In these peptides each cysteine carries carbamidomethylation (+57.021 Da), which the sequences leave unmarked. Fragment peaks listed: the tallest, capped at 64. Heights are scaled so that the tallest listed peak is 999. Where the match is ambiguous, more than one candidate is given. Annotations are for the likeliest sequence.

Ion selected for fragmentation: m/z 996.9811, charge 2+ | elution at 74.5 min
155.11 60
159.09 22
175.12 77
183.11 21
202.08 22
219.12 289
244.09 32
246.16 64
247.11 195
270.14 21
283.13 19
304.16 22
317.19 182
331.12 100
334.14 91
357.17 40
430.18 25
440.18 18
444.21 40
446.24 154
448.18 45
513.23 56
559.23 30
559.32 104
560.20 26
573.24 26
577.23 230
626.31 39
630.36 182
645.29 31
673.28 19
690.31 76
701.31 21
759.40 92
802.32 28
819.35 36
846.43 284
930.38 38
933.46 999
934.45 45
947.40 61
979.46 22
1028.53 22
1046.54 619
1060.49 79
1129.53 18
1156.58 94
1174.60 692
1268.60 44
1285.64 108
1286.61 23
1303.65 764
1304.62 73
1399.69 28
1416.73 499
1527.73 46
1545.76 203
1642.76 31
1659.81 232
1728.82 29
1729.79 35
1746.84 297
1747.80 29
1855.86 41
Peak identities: 175.12 = y1, 246.16 = y2, 317.19 = y3, 446.24 = y4, 559.32 = y5, 630.36 = y6, 759.40 = y7, 846.43 = y8, 933.46 = y9, 1046.54 = y10, 1174.60 = y11, 1303.65 = y12, 1416.73 = y13, 1545.76 = y14, 1659.81 = y15, 1746.84 = y16, 247.11 = b2, 334.14 = b3, 448.18 = b4, 577.23 = b5, 690.31 = b6, 819.35 = b7, 947.40 = b8, 1060.49 = b9, 1747.80 = b16, 1028.53 = y10-H2O, 1156.58 = y11-H2O, 1285.64 = y12-H2O, 1286.61 = y12-NH3, 1399.69 = y13-NH3, 1728.82 = y16-H2O, 183.11 = b2-CH4SO, 270.14 = b3-CH4SO, 430.18 = b4-H2O, 513.23 = b5-CH4SO, 559.23 = b5-H2O, 560.20 = b5-NH3, 673.28 = b6-NH3, 802.32 = b7-NH3, 930.38 = b8-NH3, 1129.53 = b10-H2O, 1729.79 = b16-H2O, 219.12 = a2, 202.08 = internal SN, 244.09 = internal NE, 331.12 = internal SNE, 357.17 = internal NEL, 444.21 = internal SNEL
Peptide matches: {"M[+15.9949]VSNELEQLSSEALEAAR": "confident"}
Modified residues: oxidation on M1; Monoisotopic mass: 1991.9470 Da; Matched intensity: 93%; Cleavages seen: 16 of 17; Species: Sordaria macrospora; Measured neutral mass: 1991.948 Da; Cleavage: one end was not made by the enzyme

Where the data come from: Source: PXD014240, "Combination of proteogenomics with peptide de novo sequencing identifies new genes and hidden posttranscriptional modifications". Sampled organism(s): Sordaria macrospora. Experimental condition: strain: R19027 (wild type); genotype: wild type; genome: PRJNA391581; material: mycelium; time: 7 days; medium: BMM liquid medium; method: trypsin digestion, pH 8. Proteins were proteolysed with trypsin.